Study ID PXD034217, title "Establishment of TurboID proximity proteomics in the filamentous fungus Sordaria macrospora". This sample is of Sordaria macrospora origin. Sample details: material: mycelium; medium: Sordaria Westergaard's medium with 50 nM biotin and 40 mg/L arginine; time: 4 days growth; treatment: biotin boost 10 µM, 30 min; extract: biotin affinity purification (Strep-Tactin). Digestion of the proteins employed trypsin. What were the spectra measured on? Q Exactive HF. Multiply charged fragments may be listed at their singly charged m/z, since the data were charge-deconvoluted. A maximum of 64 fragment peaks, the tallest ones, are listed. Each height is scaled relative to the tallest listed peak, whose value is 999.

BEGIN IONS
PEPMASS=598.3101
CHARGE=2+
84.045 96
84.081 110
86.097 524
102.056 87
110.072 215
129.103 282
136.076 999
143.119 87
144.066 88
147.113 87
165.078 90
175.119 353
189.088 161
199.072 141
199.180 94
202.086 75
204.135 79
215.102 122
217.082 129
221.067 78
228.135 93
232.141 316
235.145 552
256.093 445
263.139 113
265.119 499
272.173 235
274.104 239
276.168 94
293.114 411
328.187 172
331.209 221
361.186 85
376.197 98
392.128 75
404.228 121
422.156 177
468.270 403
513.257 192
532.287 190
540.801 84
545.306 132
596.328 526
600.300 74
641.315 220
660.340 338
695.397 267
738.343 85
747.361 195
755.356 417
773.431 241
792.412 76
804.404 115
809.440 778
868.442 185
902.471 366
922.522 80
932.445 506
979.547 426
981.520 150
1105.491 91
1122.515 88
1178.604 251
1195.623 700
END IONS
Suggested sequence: DTGLNVQH[Carbamidomethyl]VR (0.55)
Precursor neutral mass: 1194.606 Da
Fragment annotation:
y1: 175.119
y3: 468.270
y4: 596.328
y5: 695.397
y6: 809.440
y7: 922.522
y8: 979.547
y9^2: 540.801
b2: 217.082
b3: 274.104
b6: 600.300
y6-NH3: 792.412
y9-NH3^2: 532.287
b2-H2O: 199.072
b3-H2O: 256.093
a2: 189.088
parent: 1195.623
imm. Q-NH3: 84.045
imm. L/I: 86.097
imm. H: 110.072